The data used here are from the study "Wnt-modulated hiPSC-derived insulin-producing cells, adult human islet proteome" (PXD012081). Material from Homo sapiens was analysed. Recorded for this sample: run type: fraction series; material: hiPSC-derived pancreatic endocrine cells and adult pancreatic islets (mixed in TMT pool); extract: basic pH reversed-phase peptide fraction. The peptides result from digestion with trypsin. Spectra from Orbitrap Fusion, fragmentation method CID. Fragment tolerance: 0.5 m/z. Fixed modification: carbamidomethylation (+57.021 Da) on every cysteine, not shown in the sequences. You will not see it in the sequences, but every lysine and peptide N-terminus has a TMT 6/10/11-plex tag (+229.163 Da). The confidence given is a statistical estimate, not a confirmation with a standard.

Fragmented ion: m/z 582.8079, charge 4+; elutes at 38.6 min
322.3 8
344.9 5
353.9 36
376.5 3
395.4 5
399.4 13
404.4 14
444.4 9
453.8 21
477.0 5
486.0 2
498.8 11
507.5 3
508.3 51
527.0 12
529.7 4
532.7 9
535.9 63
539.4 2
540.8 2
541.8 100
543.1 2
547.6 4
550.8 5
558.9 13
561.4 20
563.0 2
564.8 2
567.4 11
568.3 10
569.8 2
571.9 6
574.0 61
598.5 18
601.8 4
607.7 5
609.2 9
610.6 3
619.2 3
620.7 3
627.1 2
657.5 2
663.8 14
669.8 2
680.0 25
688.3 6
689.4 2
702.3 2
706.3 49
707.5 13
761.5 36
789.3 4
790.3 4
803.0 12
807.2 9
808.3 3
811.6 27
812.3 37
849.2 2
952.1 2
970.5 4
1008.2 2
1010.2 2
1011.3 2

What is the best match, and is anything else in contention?
  HIKENDYYTPTGEFR 0.99

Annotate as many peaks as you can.
541.8: b(9)³⁺
574.0: b(10)³⁺
508.3: y(4)
706.3: y(6)
812.3: b(9)²⁺
761.5: b(8)²⁺
353.9: y(6)²⁺
680.0: b(7)²⁺
453.8: b(7)³⁺
598.5: b(6)²⁺
404.4: y(7)²⁺
707.5: y(6) isotope
803.0: b(9)-H2O²⁺
567.4: y(9)²⁺
807.2: y(7)
609.2: y(5)
322.3: y(2)
688.3: y(6)-H2O
970.5: y(8)
808.3: y(7) isotope
689.4: y(6)-H2O isotope
540.8: b(5)²⁺

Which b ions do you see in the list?
b5, b6, b7, b8, b9 and b10.